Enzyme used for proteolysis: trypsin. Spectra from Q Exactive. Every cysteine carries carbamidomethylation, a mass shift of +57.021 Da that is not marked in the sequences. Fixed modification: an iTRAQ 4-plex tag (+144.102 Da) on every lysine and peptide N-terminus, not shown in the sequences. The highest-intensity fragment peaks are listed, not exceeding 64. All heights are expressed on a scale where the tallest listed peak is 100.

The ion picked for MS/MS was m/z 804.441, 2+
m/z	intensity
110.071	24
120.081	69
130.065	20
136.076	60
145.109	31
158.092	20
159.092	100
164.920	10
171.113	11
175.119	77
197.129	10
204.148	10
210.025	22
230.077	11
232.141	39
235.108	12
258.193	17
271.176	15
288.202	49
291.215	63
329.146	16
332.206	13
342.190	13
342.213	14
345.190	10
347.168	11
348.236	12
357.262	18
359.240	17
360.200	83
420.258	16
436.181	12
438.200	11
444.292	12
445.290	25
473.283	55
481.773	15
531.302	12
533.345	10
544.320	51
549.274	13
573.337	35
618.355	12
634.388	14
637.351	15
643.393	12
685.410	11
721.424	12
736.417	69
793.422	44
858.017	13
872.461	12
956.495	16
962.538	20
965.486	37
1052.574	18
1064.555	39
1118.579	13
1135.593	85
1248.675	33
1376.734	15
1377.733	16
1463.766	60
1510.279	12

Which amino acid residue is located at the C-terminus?
R (arginine).

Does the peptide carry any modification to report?
No reportable modification.

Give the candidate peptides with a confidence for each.
1. SQIAVNDVFMALR - secure, 99%

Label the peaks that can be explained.
Imm-F	120.081
intact tag	145.109
y1-NH3	158.092
internal AV	171.113
y1	175.119
a1	204.148
internal ND	230.077
b1	232.141
y2-NH3	271.176
y2	288.202
internal VND	329.146
a2	332.206
b2-H2O	342.190
y3-NH3	342.213
y3	359.240
b2	360.200
a3	445.290
b3	473.283
b4	544.320
y5	637.351
b5	643.393
y6	736.417
b7	872.461
y8	965.486
y9	1064.555
y10	1135.593
y11	1248.675
y12	1376.734
y12 isotope	1377.733

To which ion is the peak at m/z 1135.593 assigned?
The annotation at m/z 1135.593 is y10, which stands for the last 10 residues (AVNDVFMALR), charge 1+.